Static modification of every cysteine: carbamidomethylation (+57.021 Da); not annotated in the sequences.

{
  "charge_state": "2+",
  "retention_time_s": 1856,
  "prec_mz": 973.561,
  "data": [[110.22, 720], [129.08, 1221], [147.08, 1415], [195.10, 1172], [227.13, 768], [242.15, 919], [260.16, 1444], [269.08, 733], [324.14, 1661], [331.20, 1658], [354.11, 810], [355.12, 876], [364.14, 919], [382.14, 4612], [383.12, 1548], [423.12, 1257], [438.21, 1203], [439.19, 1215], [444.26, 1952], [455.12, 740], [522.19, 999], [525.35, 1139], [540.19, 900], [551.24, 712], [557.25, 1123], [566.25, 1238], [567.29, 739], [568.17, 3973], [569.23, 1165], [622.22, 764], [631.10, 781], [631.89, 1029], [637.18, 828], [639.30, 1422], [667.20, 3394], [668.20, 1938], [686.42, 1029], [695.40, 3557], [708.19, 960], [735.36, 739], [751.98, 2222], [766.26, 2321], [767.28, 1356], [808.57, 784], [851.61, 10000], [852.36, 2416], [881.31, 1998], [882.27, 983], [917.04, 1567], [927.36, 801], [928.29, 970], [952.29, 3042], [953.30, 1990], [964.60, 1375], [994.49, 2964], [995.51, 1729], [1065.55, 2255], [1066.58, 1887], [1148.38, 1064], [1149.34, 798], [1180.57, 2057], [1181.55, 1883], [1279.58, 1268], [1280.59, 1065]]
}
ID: IMHGEVVDAPVLQILAIK
Conf.: very strong, 99%
Not ruled out: n/a
Elemental formula: C89H152N22O24S
Bond coverage: 15 of 17
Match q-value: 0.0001
Species: Drosophila melanogaster
Measured neutral mass: 1945.107 Da
Ions assigned: [(129.08, "y1-H2O"), (147.08, "y1"), (227.13, "b2-H2O"), (242.15, "y2-H2O"), (260.16, "y2"), (331.20, "y3"), (354.11, "a3"), (364.14, "b3-H2O"), (382.14, "b3"), (383.12, "b3 iso1"), (439.19, "b4"), (444.26, "y4"), (540.19, "a5"), (557.25, "y5"), (568.17, "b5"), (569.23, "b5 iso1"), (622.22, "b12-H2O^2+"), (639.30, "a6"), (667.20, "b6"), (668.20, "b6 iso1"), (695.40, "b13^2+"), (751.98, "b14^2+"), (766.26, "b7"), (767.28, "b7 iso1"), (808.57, "b15^2+"), (851.61, "y16^2+"), (881.31, "b8"), (882.27, "b8 iso1"), (917.04, "y17^2+"), (952.29, "b9"), (953.30, "b9 iso1"), (964.60, "prec-H2O^2+"), (994.49, "y9"), (995.51, "y9 iso1"), (1065.55, "y10"), (1066.58, "y10 iso1"), (1148.38, "b11"), (1149.34, "b11 iso1"), (1180.57, "y11"), (1181.55, "y11 iso1"), (1279.58, "y12"), (1280.59, "y12 iso1")]

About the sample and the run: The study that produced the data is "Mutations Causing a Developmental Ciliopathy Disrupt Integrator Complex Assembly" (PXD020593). The study's record names Drosophila melanogaster and Homo sapiens. Sample conditions: strain: S2. The digestion used trypsin. Instrument for these spectra: Orbitrap Fusion. Fragments were measured at unit resolution, so match them within 0.5 m/z.